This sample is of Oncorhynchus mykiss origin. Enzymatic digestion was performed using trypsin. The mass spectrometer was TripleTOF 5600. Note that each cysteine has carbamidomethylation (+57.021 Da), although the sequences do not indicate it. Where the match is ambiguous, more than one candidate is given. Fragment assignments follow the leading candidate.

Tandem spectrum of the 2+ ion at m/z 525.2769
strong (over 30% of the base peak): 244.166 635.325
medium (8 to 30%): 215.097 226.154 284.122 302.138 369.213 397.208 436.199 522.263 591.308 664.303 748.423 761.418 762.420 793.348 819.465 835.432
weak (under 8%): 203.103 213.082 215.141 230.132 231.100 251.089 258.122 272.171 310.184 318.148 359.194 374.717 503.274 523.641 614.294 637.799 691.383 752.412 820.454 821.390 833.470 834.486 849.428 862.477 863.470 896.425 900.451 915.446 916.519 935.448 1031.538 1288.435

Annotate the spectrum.
* 244.166 = y2 +PK
* 359.194 = y3 +D
* 522.263 = y4 +Y
* 748.423 = y6 +LL
* 374.717 = y6²⁺
* 819.465 = y7 +A
* 231.100 = b2 +ET
* 302.138 = b3 +A
* 691.383 = b6 +LLY
* 226.154 = y2-H2O
* 284.122 = b3-H2O
* 397.208 = b4-H2O
* 203.103 = a2

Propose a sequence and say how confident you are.
ETALLYDPK (high)

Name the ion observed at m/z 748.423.
The signal at m/z 748.423 corresponds to y6, namely the last 6 residues (LLYDPK), charge 1+.

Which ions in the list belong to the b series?
b2, b3 and b6.

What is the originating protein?
Aminopeptidase (anpepb, A0A8C7W899), residues 380 to 388; the same sequence is also encoded elsewhere (other genes: 1).

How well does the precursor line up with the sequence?
theoretical_mz=525.2793; error=-4.6 ppm.